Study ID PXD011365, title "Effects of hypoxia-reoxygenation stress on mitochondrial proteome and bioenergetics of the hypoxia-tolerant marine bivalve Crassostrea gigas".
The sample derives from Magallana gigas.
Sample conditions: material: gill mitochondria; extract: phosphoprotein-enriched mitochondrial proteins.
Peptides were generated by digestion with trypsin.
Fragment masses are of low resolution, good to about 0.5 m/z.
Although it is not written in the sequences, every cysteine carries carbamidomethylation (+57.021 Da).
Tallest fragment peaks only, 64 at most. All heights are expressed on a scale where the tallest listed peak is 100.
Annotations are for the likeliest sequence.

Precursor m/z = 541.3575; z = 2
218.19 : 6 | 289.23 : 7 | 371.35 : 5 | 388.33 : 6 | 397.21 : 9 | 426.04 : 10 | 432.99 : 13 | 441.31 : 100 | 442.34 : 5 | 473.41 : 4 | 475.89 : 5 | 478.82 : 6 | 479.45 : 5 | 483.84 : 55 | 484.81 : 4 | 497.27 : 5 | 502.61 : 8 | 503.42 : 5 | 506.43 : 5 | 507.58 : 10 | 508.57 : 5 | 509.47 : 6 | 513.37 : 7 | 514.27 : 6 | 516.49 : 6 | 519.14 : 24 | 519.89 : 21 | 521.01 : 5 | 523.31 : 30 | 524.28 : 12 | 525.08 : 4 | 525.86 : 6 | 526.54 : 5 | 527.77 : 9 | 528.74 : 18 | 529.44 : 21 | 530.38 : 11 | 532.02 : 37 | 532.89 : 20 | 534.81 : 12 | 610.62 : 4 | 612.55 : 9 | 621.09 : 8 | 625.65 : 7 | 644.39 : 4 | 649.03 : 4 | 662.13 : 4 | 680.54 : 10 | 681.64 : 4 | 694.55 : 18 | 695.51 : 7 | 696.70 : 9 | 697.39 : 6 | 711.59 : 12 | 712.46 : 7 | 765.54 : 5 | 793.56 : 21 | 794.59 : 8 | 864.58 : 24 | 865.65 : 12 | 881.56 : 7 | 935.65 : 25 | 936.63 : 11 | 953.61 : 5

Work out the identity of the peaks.
y2 (218.19) | y3 (289.23) | y4 (388.33) | y7 (711.59) | b6 (694.55) | b7 (793.56) | b8 (864.58) | b8++ (432.99) | b9 (935.65) | a7 (765.54) | p-H2O++ (532.02) | b6 isotope (695.51) | y7 isotope (712.46) | b7 isotope (794.59) | b8 isotope (865.65) | b9 isotope (936.63)

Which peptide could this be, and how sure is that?
TLRPLIVAAK
Estimated confidence: secure

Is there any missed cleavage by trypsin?
It has none.